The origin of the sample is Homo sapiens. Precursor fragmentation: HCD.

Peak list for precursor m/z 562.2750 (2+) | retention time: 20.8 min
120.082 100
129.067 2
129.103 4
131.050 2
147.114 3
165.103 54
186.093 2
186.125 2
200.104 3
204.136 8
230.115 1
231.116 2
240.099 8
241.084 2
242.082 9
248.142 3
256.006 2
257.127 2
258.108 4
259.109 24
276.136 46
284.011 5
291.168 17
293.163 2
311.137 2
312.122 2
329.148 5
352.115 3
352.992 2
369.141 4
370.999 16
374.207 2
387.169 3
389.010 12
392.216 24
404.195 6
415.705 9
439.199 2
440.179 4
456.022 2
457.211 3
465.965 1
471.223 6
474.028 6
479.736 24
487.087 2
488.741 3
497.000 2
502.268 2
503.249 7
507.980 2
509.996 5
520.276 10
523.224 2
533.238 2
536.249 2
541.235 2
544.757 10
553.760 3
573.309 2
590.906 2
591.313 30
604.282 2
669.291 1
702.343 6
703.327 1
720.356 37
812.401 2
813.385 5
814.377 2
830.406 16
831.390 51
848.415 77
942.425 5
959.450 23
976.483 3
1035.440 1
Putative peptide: FQQEAQTSGK 0.99
PTMs: none; Intensity explained: 75%; Bond coverage: 9 of 9; Organism: Homo sapiens; Observed mass: 1122.535 Da; Residues the ladder does not order: none
Assigned peaks: imm. F at 120.082 | y8 at 848.415 | y8-17 at 831.390 | b2 at 276.136 | y7 at 720.356 | y6 at 591.313 | y4 at 392.216 | b2-17 at 259.109 | y9-18^2+ at 479.736 | y9-17 at 959.450 | y3 at 291.168 | y8-18 at 830.406 | y5 at 520.276 | y8-18^2+ at 415.705 | y2 at 204.136 | int. QE-18 at 240.099 | y5-17 at 503.249 | b3 at 404.195 | y7-18 at 702.343 | int. QEA at 329.148 | y1-18 at 129.103 | int. QE at 258.108 | prec-17^2+ at 553.760 | int. AQ at 200.104 | y1 at 147.114 | b3-17 at 387.169 | a2 at 248.142 | y9 at 976.483 | y9^2+ at 488.741 | y5-18 at 502.268 | int. QQ at 257.127 | int. QEA-18 at 311.137 | y4-18 at 374.207 | y2-18 at 186.125 | b4 at 533.238 | b5 at 604.282 | y7-17 at 703.327 | int. QT at 230.115